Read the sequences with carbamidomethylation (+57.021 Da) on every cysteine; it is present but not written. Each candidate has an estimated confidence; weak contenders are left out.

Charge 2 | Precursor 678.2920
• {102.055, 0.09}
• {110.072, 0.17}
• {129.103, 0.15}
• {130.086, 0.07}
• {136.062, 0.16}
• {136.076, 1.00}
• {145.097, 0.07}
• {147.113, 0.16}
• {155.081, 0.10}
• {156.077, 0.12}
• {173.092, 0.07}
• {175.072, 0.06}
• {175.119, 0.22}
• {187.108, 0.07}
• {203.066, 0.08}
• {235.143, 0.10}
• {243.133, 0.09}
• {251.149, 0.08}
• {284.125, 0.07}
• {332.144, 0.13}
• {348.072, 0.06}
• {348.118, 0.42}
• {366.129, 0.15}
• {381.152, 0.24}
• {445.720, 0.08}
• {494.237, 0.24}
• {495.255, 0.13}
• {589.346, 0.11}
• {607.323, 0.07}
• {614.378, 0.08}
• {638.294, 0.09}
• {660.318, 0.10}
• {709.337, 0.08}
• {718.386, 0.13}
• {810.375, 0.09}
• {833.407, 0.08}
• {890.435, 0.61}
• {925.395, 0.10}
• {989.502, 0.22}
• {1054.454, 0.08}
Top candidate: ATEEDTAGRYDQ
How sure: strong
Not ruled out: none found
Modified residues: none
Mass error: +4.2 ppm
Backbone bonds with an ion: 6 of 11
From protein: vesicle-fusing ATPase (vps-4, Q9BL83)
Organism: Caenorhabditis elegans
Precursor neutral mass: 1354.569 Da
Cleavage: one end was not made by the enzyme
Fragment assignments: y5 at 638.294; y6 at 709.337; y7 at 810.375; y8 at 925.395; y9 at 1054.454; b2 at 173.092; b2-H2O at 155.081; b3-H2O at 284.125; a2 at 145.097; Imm-E at 102.055; Imm-Y at 136.076

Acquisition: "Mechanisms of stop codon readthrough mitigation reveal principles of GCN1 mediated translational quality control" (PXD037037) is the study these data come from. Species in the dataset: Caenorhabditis elegans and Homo sapiens. Digestion was done with trypsin. Setup: Q Exactive HF, HCD.